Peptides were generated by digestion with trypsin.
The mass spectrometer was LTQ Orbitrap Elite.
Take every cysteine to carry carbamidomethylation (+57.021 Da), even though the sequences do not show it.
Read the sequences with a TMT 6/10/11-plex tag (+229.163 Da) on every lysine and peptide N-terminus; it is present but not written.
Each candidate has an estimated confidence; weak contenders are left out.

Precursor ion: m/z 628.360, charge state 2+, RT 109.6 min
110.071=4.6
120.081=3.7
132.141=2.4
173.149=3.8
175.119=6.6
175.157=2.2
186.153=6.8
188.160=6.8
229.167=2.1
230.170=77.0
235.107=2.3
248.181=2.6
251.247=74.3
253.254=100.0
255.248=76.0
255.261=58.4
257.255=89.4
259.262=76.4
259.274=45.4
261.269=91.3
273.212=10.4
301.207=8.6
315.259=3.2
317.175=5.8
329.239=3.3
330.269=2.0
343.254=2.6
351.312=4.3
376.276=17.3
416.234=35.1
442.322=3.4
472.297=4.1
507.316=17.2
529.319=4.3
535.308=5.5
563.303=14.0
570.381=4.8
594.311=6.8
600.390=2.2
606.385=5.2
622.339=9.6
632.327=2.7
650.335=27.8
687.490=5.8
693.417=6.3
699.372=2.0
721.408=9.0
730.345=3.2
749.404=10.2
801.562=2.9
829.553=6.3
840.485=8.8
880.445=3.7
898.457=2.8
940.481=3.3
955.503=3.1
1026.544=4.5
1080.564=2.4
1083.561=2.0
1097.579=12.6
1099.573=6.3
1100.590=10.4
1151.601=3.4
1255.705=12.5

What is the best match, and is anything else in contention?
{"ADFSVMK": "99%"}

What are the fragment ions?
120.081 imm(F); 230.170 intact tag; 273.212 a1; 301.207 b1; 376.276 y1; 416.234 b2; 507.316 y2; 535.308 a3; 563.303 b3; 606.385 y3; 622.339 a4; 632.327 b4-H2O; 650.335 b4; 693.417 y4; 721.408 a5; 749.404 b5; 840.485 y5; 880.445 b6; 1255.705 parent

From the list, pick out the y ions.
y1, y2, y3, y4 and y5.

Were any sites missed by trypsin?
No site was missed.